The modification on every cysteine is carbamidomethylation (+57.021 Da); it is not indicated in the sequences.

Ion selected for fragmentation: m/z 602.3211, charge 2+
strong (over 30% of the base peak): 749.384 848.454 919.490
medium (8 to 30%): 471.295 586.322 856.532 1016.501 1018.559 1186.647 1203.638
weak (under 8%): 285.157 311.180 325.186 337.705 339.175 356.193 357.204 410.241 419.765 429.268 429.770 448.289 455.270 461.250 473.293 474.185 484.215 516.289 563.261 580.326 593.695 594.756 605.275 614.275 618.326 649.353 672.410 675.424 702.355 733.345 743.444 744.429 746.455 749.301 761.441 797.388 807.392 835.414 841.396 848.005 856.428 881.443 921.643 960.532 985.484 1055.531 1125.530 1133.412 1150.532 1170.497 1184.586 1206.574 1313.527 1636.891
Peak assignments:
471.295 y4
586.322 y5
749.384 y6
848.454 y7
919.490 y8
1018.559 y9
285.157 b3
356.193 b4
618.326 b6
733.345 b7
1203.638 p
325.186 internal PQV
Best match: ANVAVYDPQVK
Certainty: 99%
Alternatives: -
Modified residues: none | Chemical formula: C54H86N14O17 | Theoretical neutral mass: 1202.6295 Da | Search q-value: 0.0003 | Protein match: UDP-glucose 6-dehydrogenase (AM587_10016301, W2JY69) | Position in protein: 363-373 | Taxon: Phytophthora nicotianae | Measured neutral mass: 1202.628 Da | Stretches of unproven order: A1-N2, P8-K11

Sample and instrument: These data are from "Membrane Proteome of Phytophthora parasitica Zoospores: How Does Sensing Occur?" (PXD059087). Species: Phytophthora nicotianae. Recorded for this sample: material: zoospore cell body membrane fraction; time: zoospore stage; medium: V8 liquid medium, then 2% water agar for 7 days, zoospores released in water; extract: membrane-enriched (Mem-PER), SDS-PAGE gel band in-gel tryptic digest. Digestion: trypsin. Recorded on timsTOF Pro.